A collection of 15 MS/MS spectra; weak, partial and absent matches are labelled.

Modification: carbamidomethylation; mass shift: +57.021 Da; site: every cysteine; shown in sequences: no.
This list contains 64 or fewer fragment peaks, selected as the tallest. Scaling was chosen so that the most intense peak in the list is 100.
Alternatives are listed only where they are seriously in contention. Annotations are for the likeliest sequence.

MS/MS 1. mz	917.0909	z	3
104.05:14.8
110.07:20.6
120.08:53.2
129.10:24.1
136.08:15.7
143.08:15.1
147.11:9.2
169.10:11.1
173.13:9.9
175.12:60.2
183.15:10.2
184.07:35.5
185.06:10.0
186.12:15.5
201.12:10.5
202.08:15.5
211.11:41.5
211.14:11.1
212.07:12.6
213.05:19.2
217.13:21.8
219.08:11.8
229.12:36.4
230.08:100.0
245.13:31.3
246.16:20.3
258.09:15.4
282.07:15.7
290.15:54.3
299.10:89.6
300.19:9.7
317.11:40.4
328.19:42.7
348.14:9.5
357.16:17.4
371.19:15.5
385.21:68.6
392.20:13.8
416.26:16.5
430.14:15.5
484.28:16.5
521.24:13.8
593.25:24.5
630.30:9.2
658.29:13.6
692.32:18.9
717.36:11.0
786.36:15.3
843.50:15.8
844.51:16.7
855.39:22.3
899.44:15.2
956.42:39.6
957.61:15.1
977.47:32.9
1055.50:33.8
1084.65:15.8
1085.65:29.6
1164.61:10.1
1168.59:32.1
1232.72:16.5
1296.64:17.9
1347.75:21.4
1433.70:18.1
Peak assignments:
175.12 y1+
290.15 y2+
593.25 y5+
692.32 y6+
855.39 y7+
956.42 y8+
1055.50 y9+
1168.59 y10+
1296.64 y11+
1433.70 y12+
717.36 y12++
977.47 y16++
230.08 b2+
317.11 b3+
212.07 b2-H2O+
213.05 b2-NH3+
299.10 b3-H2O+
430.14 b4-H2O+
202.08 a2+
173.13 SL-CO internal
183.15 LP-CO internal
201.12 SL internal
211.14 LP internal
217.13 PF-CO internal
219.08 SM internal
245.13 PF internal
392.20 PFF internal
521.24 PFFE internal
658.29 PFFEH internal
786.36 PFFEHQ internal
104.05 imm(M)
110.07 imm(H)
120.08 imm(F)
136.08 imm(Y)
Best hit: NDSMFSLPFFEHQLVTYVTSDDR picked at isotope +1
Estimated confidence: very high, 99%
Molecular formula: C123H178N30O40S | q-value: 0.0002 | Order taken from the database: N1-D2, M4-L7, P8-E11, T19-D21

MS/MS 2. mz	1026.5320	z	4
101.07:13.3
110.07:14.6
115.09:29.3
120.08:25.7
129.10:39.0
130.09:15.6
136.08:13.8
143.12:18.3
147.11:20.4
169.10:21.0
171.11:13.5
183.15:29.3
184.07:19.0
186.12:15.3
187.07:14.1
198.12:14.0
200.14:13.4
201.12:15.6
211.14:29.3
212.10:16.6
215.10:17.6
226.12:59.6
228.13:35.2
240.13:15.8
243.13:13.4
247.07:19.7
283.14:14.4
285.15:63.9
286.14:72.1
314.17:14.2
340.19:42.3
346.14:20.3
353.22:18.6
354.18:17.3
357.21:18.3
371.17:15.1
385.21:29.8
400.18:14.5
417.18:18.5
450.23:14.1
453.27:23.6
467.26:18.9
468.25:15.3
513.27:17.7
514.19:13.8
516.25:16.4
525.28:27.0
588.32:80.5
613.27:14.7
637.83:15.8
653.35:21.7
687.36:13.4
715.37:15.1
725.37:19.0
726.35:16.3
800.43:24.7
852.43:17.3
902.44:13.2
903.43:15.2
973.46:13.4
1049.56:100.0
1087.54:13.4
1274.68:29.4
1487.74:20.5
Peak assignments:
147.11 y1+
588.32 y6+
725.37 y7+
1049.56 y10+
525.28 y10++
1274.68 y12+
637.83 y12++
228.13 b2+
285.15 b3+
513.27 b5+
129.10 y1-H2O+
130.09 y1-NH3+
201.12 y2-NH3+
726.35 b7-NH3+
200.14 a2+
283.14 ANP internal
286.14 GLD internal
314.17 VVD internal
340.19 PLE internal
346.14 DMV internal
371.17 PAMA internal
385.21 VVDA internal
400.18 NGLD internal
417.18 GLDM internal
453.27 PLEL internal
653.35 PLELEA internal
687.36 PQPNLH internal
101.07 imm(Q)
110.07 imm(H)
120.08 imm(F)
Best hit: LNGLDMVVDAVPLELEAFKPFGDAVANPQPNLHPAMAAK picked at isotope +3
Estimated confidence: low, 45%
Alternatives: LNGLDMVVDAVPLELEAFKPFGDAVAN[Deamidated]PQPNLHPAMAAK picked at isotope +2 (very low, 15%); another sequence or form (low, 40%)

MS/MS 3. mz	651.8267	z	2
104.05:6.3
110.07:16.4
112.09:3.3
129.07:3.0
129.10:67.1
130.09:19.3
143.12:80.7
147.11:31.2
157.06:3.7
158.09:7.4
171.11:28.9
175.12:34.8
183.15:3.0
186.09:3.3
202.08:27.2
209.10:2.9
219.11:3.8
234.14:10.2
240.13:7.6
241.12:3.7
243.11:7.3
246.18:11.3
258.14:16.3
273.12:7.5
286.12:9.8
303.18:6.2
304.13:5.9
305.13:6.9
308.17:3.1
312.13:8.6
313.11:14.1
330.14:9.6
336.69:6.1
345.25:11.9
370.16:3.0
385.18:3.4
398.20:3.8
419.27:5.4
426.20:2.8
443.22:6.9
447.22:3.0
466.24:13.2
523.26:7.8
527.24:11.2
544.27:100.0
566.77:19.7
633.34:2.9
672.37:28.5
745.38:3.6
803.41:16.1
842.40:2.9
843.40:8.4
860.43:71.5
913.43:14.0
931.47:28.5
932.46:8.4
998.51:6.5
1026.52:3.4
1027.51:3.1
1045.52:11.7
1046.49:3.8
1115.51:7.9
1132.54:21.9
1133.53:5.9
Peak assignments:
175.12 y1+
447.22 y3+
544.27 y4+
672.37 y5+
803.41 y6+
860.43 y7+
931.47 y8+
466.24 y8++
523.26 y9++
1132.54 y10+
566.77 y10++
171.11 b2+
258.14 b3+
443.22 b5+
158.09 y1-NH3+
527.24 y4-NH3+
843.40 y7-NH3+
1115.51 y10-NH3+
240.13 b3-H2O+
426.20 b5-NH3+
143.12 a2+
129.07 AG internal
186.09 NA internal
202.08 SN internal
241.12 PE[Methyl] internal
243.11 NAG internal
273.12 SNA internal
330.14 SNAG internal
370.16 PE[Methyl]E internal
104.05 imm(M)
112.09 imm(R-NH3)
Best hit: GISNAGMKPE[Methyl]ER
Estimated confidence: low, 45%
Alternatives: GISNAGMKPEE[Methyl]R (low, 45%)

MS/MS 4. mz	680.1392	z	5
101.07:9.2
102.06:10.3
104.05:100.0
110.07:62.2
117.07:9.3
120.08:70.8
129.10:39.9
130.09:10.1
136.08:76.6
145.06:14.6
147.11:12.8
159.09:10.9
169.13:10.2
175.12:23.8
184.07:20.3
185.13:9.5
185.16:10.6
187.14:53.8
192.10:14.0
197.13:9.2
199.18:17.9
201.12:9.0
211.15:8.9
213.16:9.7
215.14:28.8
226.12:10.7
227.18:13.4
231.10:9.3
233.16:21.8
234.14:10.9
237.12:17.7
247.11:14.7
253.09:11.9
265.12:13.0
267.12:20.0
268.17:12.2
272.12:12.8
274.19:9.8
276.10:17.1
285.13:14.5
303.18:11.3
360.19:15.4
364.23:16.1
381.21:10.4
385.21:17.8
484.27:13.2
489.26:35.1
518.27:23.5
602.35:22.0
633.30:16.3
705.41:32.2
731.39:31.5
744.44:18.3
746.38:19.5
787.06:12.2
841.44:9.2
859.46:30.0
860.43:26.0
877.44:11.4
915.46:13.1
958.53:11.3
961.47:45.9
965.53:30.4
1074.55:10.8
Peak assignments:
147.11 y1+
234.14 y2+
381.21 y3+
518.27 y4+
633.30 y5+
746.38 y6+
859.46 y7+
958.53 y8+
145.06 b2+
276.10 b3+
129.10 y1-H2O+
130.09 y1-NH3+
117.07 a2+
104.05 imm(M)
110.07 imm(H)
120.08 imm(F)
136.08 imm(Y)
Best hit: SGMYTILATVHDYDFHGTALDKVLIDHFSK picked at isotope +2
Estimated confidence: high, 90%
Molecular formula: C155H232N38O46S | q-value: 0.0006 | Order taken from the database: S1-G2, Y4-K22

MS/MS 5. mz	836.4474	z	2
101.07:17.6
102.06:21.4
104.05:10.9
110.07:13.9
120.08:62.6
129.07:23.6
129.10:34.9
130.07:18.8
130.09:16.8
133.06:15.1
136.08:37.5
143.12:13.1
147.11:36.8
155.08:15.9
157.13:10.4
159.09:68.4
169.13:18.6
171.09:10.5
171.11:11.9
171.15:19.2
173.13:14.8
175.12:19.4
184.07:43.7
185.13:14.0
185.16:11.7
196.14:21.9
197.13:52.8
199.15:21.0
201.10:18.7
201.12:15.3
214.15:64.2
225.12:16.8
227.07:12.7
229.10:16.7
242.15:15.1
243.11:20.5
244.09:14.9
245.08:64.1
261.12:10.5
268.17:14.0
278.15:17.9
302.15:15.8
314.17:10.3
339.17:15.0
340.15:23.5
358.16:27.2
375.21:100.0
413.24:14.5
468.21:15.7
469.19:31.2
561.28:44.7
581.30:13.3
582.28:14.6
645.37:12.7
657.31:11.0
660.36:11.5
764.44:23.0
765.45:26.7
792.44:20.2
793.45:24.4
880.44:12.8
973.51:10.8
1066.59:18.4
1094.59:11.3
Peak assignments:
147.11 y1+
278.15 y2+
375.21 y3+
561.28 y4+
660.36 y5+
973.51 y8+
242.15 b2+
129.10 y1-H2O+
130.09 y1-NH3+
225.12 b2-NH3+
339.17 b3-H2O+
340.15 b3-NH3+
468.21 b4-H2O+
469.19 b4-NH3+
581.30 b5-H2O+
582.28 b5-NH3+
880.44 b8-H2O+
101.07 a1+
214.15 a2+
314.17 EAI internal
358.16 IDE internal
413.24 LVEA internal
102.06 imm(E)
104.05 imm(M)
159.09 imm(W)
Best hit: QIDELVEAIVWPMK picked at isotope +1
Estimated confidence: very high, 99%
Molecular formula: C77H123N17O22S | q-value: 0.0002 | Order taken from the database: Q1-I2, D3-V6, E7-I9

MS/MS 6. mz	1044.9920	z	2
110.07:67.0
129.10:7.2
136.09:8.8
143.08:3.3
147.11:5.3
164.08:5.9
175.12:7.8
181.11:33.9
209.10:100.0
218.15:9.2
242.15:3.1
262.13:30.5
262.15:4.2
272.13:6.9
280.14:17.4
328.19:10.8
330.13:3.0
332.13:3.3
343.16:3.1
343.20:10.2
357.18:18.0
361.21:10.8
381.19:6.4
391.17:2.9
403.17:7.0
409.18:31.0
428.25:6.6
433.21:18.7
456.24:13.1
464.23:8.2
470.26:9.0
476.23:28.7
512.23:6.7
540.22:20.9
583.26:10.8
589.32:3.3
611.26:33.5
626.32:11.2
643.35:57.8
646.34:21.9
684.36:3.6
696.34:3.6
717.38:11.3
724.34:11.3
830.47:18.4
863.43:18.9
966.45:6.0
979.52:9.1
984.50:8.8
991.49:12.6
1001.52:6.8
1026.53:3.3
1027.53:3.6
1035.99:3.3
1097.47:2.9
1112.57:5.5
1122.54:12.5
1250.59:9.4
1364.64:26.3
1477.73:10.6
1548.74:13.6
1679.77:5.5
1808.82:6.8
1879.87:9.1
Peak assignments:
175.12 y1+
262.15 y2+
433.21 y4+
643.35 y6+
863.43 y8+
991.49 y9+
1122.54 y10+
1250.59 y11+
1364.64 y12+
1477.73 y13+
1548.74 y14+
1679.77 y15+
1808.82 y16+
1879.87 y17+
209.10 b2+
280.14 b3+
409.18 b4+
540.22 b5+
611.26 b6+
724.34 b7+
966.45 b9+
1097.47 b10+
626.32 y6-NH3+
262.13 b3-H2O+
391.17 b4-H2O+
181.11 a2+
381.19 a4+
512.23 a5+
1035.99 parent-NH3++
143.08 AA internal
272.13 AAE internal
332.13 AEM internal
403.17 AAEM internal
110.07 imm(H)
Best hit: HAAEMAINQMQGYPIGNSR picked at isotope +1
Estimated confidence: very high, 99%
Molecular formula: C87H138N28O28S2 | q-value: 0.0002 | Order taken from the database: H1-A2, G12-Y13, P14-I15, G16-N17

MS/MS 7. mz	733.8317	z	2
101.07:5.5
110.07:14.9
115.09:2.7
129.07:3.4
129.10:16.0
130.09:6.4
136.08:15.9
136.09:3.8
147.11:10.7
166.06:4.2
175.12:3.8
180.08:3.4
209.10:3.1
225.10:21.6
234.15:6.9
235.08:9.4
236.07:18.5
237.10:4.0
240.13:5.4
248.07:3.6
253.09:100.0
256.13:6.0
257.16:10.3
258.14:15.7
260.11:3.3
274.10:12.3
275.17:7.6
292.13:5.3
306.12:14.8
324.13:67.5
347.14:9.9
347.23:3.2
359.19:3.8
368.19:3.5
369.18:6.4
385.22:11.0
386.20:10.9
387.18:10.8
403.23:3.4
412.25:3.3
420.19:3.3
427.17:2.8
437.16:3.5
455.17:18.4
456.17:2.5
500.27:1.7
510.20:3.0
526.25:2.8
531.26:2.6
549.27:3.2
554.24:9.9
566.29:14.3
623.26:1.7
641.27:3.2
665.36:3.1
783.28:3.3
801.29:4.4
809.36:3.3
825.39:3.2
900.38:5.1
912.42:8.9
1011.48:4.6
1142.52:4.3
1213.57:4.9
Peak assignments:
147.11 y1+
275.17 y2+
403.23 y3+
566.29 y4+
665.36 y5+
825.39 y6+
912.42 y7+
1011.48 y8+
1213.57 y10+
253.09 b2+
324.13 b3+
455.17 b4+
554.24 b5+
641.27 b6+
801.29 b7+
900.38 b8+
129.10 y1-H2O+
130.09 y1-NH3+
257.16 y2-H2O+
258.14 y2-NH3+
385.22 y3-H2O+
386.20 y3-NH3+
549.27 y4-NH3+
235.08 b2-H2O+
306.12 b3-H2O+
437.16 b4-H2O+
623.26 b6-H2O+
783.28 b7-H2O+
225.10 a2+
427.17 a4+
526.25 a5+
209.10 HA internal
248.07 SC internal
260.11 CV internal
292.13 YQ internal
347.14 VSC internal
420.19 YQQ internal
510.20 SCVY internal
101.07 imm(Q)
110.07 imm(H)
136.08 imm(Y)
Best hit: DHAMVSCVYQQK picked at isotope +1
Estimated confidence: very high, 99%
Molecular formula: C61H96N18O20S2 | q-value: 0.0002 | Order taken from the database: D1-H2

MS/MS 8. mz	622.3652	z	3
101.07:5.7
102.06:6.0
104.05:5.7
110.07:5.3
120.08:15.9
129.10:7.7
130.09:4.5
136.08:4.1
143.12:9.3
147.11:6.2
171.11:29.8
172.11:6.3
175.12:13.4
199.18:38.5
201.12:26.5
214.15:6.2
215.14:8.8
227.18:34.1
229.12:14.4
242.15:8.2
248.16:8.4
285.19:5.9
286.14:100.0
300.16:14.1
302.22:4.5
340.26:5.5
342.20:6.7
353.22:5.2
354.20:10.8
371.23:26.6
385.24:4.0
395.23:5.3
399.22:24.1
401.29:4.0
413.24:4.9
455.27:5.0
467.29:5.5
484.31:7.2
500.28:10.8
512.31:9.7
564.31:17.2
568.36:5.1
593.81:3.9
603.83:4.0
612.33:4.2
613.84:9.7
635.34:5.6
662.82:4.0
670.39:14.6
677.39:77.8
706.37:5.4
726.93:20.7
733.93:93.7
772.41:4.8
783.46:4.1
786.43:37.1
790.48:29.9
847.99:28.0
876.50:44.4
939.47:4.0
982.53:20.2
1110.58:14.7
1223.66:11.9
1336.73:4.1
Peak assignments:
302.22 y2+
401.29 y3+
786.43 y6+
500.28 y8++
564.31 y9++
677.39 y11++
733.93 y12++
790.48 y13++
847.99 y14++
876.50 y15++
171.11 b2+
286.14 b3+
399.22 b4+
512.31 b5+
1336.73 b12+
172.11 y1-NH3+
285.19 y2-NH3+
982.53 y8-NH3+
1110.58 y9-NH3+
612.33 y10-NH3++
143.12 a2+
371.23 a4+
484.31 a5+
199.18 IL-CO internal
201.12 DI-CO internal
214.15 LQ-CO internal
227.18 IL internal
229.12 DI internal
242.15 LQ internal
340.26 ILI internal
342.20 DIL internal
455.27 LQGR internal
101.07 imm(Q)
Best hit: LGDILILQGRPCQVIR[Methyl]
Estimated confidence: low, 60%
Alternatives: another sequence or form (low, 40%)

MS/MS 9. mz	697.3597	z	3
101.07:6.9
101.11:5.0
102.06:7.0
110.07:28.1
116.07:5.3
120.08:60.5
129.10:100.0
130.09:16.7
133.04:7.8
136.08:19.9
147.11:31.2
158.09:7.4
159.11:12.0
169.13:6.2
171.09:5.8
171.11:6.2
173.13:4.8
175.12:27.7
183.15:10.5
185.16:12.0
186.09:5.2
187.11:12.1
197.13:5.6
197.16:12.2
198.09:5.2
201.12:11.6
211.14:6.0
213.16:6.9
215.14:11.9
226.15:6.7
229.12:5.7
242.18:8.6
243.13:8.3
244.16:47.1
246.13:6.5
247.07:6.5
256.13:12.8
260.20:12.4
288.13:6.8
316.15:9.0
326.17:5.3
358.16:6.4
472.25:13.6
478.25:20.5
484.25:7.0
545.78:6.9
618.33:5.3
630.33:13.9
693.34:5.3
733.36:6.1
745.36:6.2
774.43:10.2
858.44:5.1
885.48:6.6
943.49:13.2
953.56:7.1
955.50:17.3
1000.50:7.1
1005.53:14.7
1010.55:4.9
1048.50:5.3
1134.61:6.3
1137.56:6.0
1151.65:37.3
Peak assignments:
147.11 y1+
260.20 y2+
774.43 y7+
1010.55 y9+
693.34 y13++
242.18 b2+
129.10 y1-H2O+
130.09 y1-NH3+
101.11 a1+
316.15 SVE internal
102.06 imm(E)
110.07 imm(H)
120.08 imm(F)
133.04 imm(C(cam))
Best hit: KISVEFCGGTHVENTGLIK picked at isotope +1
Estimated confidence: moderate, 80%
Alternatives: another sequence or form (very low, 20%)

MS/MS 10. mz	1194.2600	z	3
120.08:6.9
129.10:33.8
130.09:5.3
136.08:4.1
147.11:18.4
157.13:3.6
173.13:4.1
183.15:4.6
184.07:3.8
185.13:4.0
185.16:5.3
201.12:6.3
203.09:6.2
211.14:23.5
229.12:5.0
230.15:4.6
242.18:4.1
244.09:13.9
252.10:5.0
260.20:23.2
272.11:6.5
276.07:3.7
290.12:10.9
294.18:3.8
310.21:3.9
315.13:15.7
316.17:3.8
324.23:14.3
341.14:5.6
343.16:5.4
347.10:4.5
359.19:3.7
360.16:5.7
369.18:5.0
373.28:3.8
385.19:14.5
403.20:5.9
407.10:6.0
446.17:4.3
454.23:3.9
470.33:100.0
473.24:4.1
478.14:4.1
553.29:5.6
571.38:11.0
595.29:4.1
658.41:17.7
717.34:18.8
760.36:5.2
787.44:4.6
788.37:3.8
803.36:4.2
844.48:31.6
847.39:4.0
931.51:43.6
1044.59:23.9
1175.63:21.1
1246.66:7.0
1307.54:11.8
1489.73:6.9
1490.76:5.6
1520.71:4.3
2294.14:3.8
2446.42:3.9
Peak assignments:
147.11 y1+
260.20 y2+
373.28 y3+
470.33 y4+
571.38 y5+
658.41 y6+
787.44 y7+
844.48 y8+
931.51 y9+
1044.59 y10+
1175.63 y11+
1246.66 y12+
1489.73 y14+
230.15 b2+
359.19 b3+
717.34 b7+
788.37 b8+
1307.54 b12+
760.36 b14++
129.10 y1-H2O+
130.09 y1-NH3+
242.18 y2-H2O+
157.13 AI-CO internal
173.13 LS-CO internal
183.15 PL-CO internal
185.13 AI internal
201.12 LS internal
203.09 AM internal
211.14 PL internal
229.12 VE internal
244.09 NE internal
276.07 CD internal
315.13 NEA internal
316.17 AML internal
324.23 PLL internal
343.16 VNE internal
347.10 ACD internal
360.16 DML internal
403.20 AMLS internal
407.10 CDM internal
446.17 VACD internal
473.24 DMLL internal
478.14 ACDM internal
Best hit: TKEDSGVACDMLLVEGTAIVNEAMLSGESTPLLK picked at isotope +2
Estimated confidence: high, 85%
Alternatives: TKEDSGVACDMLLVEGTAIVN[Deamidated]EAMLSGESTPLLK picked at isotope +1 (very low, 15%)
Molecular formula: C151H256N38O55S3 | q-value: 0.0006 | Order taken from the database: T1-K2, D4-V7, C9-L12, L13-V14, E15-V20, N21-E22

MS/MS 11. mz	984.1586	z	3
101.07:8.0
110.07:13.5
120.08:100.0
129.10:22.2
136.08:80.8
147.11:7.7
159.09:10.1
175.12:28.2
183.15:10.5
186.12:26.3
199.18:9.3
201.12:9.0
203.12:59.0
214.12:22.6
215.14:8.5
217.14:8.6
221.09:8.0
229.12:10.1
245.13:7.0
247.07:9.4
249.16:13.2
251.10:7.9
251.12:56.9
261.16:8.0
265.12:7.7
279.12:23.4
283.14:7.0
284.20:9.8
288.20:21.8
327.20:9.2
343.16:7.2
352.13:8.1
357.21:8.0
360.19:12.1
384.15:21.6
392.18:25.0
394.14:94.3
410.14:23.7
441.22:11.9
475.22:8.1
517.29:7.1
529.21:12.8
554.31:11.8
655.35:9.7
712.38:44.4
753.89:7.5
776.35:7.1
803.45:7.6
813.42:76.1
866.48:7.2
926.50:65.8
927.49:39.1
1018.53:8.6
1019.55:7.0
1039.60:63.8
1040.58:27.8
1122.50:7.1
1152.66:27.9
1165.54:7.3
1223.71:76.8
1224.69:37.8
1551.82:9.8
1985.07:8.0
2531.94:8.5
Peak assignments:
175.12 y1+
441.22 y3+
554.31 y4+
655.35 y5+
712.38 y6+
813.42 y7+
926.50 y8+
1039.60 y9+
1152.66 y10+
1223.71 y11+
279.12 b2+
394.14 b3+
251.12 a2+
186.12 NV-CO internal
201.12 ID-CO internal
214.12 NV internal
215.14 LT internal
217.14 MI-CO internal
221.09 YG internal
229.12 ID internal
245.13 MI internal
247.07 MD internal
265.12 TY internal
284.20 VAL internal
343.16 IDN internal
352.13 GYM internal
384.15 YGY internal
392.18 DYL internal
410.14 MDY internal
110.07 imm(H)
120.08 imm(F)
136.08 imm(Y)
Best hit: FMDYLTYGYMIDNVALLITGTLHER picked at isotope +1
Estimated confidence: high, 95%
Molecular formula: C135H205N31O39S2 | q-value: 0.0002 | Order taken from the database: F1-M2, Y4-V14, H23-E24

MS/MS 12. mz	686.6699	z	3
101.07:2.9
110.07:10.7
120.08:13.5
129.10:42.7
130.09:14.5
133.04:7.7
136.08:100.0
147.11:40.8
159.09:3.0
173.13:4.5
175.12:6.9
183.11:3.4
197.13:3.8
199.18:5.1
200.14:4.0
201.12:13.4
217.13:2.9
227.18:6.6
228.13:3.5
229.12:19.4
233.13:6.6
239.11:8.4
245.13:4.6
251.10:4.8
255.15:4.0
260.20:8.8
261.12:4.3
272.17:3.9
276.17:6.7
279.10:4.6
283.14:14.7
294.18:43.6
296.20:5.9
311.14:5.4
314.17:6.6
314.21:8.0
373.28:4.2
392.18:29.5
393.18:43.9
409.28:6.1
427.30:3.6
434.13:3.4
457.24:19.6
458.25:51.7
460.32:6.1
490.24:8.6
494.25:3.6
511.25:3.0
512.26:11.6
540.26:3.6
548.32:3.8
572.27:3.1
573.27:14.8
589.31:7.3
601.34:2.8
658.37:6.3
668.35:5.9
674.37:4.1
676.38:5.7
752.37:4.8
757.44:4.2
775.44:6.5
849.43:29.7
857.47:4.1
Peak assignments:
175.12 y1+
272.17 y2+
490.24 y4+
589.31 y5+
752.37 y6+
849.43 y7+
239.11 b2+
548.32 b5+
676.38 b7+
775.44 b8+
255.15 y2-NH3+
601.34 b6-H2O+
658.37 b7-H2O+
757.44 b8-H2O+
228.13 AGV internal
434.13 CGTD internal
110.07 imm(H)
133.04 imm(C(cam))
136.08 imm(Y)
Best hit: HTPVLAGVCGTDPYVSMPR picked at isotope +1
Estimated confidence: very high, 99%
Molecular formula: C89H141N25O27S2 | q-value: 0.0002 | Order taken from the database: H1-T2, P3-L5, A6-G7, C9-D12, S16-M17

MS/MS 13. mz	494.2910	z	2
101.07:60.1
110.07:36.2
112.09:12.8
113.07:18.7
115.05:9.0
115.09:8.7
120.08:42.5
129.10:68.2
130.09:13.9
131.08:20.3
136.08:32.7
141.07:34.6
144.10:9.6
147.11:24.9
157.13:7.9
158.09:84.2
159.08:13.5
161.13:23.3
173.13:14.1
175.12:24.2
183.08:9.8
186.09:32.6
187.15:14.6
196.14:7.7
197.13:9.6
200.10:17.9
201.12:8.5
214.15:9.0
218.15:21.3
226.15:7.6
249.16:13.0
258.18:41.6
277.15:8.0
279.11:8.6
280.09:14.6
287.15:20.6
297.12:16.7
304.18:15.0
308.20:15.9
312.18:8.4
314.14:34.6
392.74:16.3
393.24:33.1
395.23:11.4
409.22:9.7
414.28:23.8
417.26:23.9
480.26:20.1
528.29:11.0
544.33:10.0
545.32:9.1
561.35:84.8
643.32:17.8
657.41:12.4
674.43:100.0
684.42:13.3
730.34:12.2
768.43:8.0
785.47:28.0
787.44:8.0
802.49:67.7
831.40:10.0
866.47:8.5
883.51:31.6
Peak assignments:
147.11 y1+
414.28 y3+
561.35 y4+
674.43 y5+
802.49 y6+
186.09 b2+
314.14 b3+
129.10 y1-H2O+
130.09 y1-NH3+
226.15 y2-H2O+
544.33 y4-NH3+
657.41 y5-NH3+
785.47 y6-NH3+
393.24 y6-NH3++
297.12 b3-NH3+
409.22 b4-H2O+
158.09 a2+
200.10 AQ internal
101.07 imm(Q)
120.08 imm(F)
Best hit: NAQLFR[Methyl]PK
Estimated confidence: moderate, 80%
Alternatives: another sequence or form (very low, 20%)

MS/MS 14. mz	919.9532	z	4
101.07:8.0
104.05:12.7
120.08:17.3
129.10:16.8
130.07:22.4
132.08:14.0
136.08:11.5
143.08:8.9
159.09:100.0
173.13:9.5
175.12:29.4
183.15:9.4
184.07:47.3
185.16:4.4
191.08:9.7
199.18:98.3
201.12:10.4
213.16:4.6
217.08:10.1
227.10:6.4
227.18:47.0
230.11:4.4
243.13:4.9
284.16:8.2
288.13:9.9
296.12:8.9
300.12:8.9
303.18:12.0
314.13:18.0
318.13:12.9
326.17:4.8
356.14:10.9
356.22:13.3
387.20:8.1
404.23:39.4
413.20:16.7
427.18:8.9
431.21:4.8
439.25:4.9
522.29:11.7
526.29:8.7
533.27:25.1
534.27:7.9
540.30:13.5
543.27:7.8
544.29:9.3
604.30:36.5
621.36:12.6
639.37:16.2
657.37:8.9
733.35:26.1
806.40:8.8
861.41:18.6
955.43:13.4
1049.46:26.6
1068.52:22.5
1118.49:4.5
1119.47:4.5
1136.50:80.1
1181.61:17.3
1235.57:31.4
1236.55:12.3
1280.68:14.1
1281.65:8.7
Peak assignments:
175.12 y1+
303.18 y2+
404.23 y3+
533.27 y4+
604.30 y5+
733.35 y6+
861.41 y7+
1049.46 y9+
1136.50 y10+
1235.57 y11+
227.18 b2+
356.22 b3+
806.40 b15++
387.20 y3-NH3+
1118.49 y10-H2O+
1119.47 y10-NH3+
439.25 b4-H2O+
540.30 b5-H2O+
639.37 b6-H2O+
199.18 a2+
173.13 TV-CO internal
185.16 LV-CO internal
201.12 TV internal
213.16 LV internal
217.08 TD internal
227.10 PE internal
230.11 TQ internal
243.13 IE internal
288.13 TW internal
300.12 TDT-H2O internal
318.13 TDT internal
326.17 VPE internal
356.14 PEE internal
431.21 ETTV internal
101.07 imm(Q)
104.05 imm(M)
159.09 imm(W)
Best hit: LIETTVPEEAVKDADILVTDTWVSMGQEAETQR picked at isotope +2
Estimated confidence: high, 90%
Molecular formula: C158H256N40O58S | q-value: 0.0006 | Order taken from the database: T4-D15, I16-W22, M25-G26

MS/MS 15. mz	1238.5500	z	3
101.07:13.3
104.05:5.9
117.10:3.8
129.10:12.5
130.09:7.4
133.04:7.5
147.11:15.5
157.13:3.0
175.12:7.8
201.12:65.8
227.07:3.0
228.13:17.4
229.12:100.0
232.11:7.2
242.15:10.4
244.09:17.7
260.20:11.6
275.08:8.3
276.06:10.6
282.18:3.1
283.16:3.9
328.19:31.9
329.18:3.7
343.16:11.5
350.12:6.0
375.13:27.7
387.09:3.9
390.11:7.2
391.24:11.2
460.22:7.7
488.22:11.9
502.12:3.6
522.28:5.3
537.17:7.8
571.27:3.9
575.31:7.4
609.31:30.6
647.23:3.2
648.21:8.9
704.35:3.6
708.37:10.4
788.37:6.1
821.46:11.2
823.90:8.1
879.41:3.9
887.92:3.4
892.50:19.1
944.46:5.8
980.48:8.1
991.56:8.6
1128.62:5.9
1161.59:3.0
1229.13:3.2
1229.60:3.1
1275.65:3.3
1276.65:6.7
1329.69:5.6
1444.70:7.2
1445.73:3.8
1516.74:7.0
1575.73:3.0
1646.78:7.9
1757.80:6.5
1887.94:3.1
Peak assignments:
147.11 y1+
260.20 y2+
391.24 y3+
522.28 y4+
609.31 y5+
708.37 y6+
821.46 y7+
892.50 y8+
991.56 y9+
1128.62 y10+
1329.69 y12+
1444.70 y13+
1575.73 y14+
788.37 y14++
1646.78 y15+
823.90 y15++
887.92 y16++
1887.94 y17+
944.46 y17++
229.12 b2+
328.19 b3+
571.27 b5+
129.10 y1-H2O+
130.09 y1-NH3+
1757.80 y16-NH3+
879.41 y16-NH3++
201.12 a2+
228.13 VQ internal
242.15 LQ internal
244.09 QD internal
275.08 CN internal
276.06 DC internal
390.11 DCN internal
537.17 FDCN internal
101.07 imm(Q)
104.05 imm(M)
133.04 imm(C(cam))
Best hit: DLVQDCN[Deamidated]FDCNDSGIALQAMDNSHVALVSMMLK picked at isotope +1
Estimated confidence: very low, 35%
Alternatives: DLVQDCNFDCN[Deamidated]DSGIALQAMDNSHVALVSMMLK picked at isotope +1 (very low, 35%); DLVQDCNFDCNDSGIALQAMDNSHVALVSMMLK picked at isotope +2 (very low, 15%); another sequence or form (very low, 15%)

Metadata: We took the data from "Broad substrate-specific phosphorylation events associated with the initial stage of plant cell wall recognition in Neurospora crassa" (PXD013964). Source species: Neurospora crassa. Protein digestion was performed with trypsin. What were the spectra measured on? Q Exactive.